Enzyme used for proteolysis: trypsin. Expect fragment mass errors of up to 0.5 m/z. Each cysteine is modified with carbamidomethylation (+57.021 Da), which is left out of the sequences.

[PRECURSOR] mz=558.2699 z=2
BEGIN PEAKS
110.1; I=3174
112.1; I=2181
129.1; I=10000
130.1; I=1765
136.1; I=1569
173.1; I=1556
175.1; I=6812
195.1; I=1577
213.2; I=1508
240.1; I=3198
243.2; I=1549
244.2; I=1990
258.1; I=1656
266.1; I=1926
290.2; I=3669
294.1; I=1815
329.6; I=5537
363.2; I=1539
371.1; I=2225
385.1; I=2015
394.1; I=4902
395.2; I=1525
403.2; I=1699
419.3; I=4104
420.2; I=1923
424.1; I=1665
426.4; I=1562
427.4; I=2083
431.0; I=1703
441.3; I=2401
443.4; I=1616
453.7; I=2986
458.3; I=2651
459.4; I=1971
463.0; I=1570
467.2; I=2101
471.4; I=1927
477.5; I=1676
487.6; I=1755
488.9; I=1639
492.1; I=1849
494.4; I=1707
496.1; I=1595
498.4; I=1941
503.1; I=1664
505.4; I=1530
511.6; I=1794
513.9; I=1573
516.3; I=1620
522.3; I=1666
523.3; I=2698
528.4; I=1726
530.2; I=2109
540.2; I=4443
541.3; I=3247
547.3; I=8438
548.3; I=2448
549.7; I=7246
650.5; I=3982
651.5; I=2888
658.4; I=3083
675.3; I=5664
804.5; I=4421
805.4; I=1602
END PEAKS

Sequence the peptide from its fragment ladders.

Precursor m/z 558.2699 at 2+ works out to 1114.525 Da neutral mass.

The y ions, taken from the C-terminus, build up from water plus a proton (19.018):
y1 175.1: +156.1 = R
y2 290.2: +115.1 = D
y3 419.3: +129.1 = E
y4 547.3: +128.0 = K/Q
y5 675.3: +128.0 = K/Q
y6 804.5: +129.2 = E
The last y ion falls 311.0 short of MH+, which corresponds to a stretch that the mass alone does not identify

Stepping through the b ions from the N-terminus, beginning from a proton (1.007):
b? 112.1: +111.1 = a stretch that the mass alone does not identify
b? 441.3: +329.2 = a stretch that the mass alone does not identify

Across the two ladders, b 112.1 to the complement of y 804.5: 199.9 = tentatively A + E, or L/I + S, or T + V, order unknown

These singly charged ions give only part of the sequence: <gap 111.1><gap 199.9>E(K/Q)(K/Q)EDR.

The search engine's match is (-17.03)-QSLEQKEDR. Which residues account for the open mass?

111.1: (-17.03)-Q, 111.032 by calculation
199.9: SL, 200.116 by calculation
The peptide's calculated mass is 1114.525 Da.

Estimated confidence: 99%
Annotated peaks:
112.1  b1+
175.1  y1+
290.2  y2+
294.1  b3-H2O+
419.3  y3+
441.3  b4+
547.3  y4+
548.3  y4+ isotope
675.3  y5+
804.5  y6+
805.4  y6+ isotope